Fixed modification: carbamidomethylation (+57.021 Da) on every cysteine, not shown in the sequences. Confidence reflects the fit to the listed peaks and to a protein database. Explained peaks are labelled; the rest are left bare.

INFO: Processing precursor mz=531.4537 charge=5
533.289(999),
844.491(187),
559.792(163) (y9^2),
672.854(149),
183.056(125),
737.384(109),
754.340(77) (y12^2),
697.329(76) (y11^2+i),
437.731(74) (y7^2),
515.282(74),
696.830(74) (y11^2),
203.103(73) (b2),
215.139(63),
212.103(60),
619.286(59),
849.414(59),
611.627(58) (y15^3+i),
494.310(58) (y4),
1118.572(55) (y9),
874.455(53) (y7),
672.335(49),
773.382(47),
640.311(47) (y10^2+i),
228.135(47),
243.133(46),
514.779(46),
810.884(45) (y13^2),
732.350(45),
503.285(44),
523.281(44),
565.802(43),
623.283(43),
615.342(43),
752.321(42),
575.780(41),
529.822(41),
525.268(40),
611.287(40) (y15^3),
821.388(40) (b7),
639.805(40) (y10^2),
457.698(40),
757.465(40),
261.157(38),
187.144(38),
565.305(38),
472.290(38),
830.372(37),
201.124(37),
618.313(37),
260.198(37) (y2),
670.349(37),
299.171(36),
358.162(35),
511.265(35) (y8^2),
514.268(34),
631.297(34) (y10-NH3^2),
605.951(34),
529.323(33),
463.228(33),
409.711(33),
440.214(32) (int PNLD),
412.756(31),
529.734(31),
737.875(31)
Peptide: TTCTKTQPNLDNCPFHDQPHLK isolated at M+1 [good, 90%]
Share of listed intensity explained: 25% | Backbone bonds with an ion: 11 of 21 | Neutral mass: 2652.232 Da (M+1 peak) | Stretches of unproven order: C3-Q7, P8-N9, H16-Q18, P19-H20, L21-K22

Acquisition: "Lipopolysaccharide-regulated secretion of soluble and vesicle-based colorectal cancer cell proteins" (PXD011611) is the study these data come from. The sample was prepared from Homo sapiens. The proteins were cleaved with trypsin. The peptide ions were fragmented by HCD; the mass spectrometer was Q Exactive.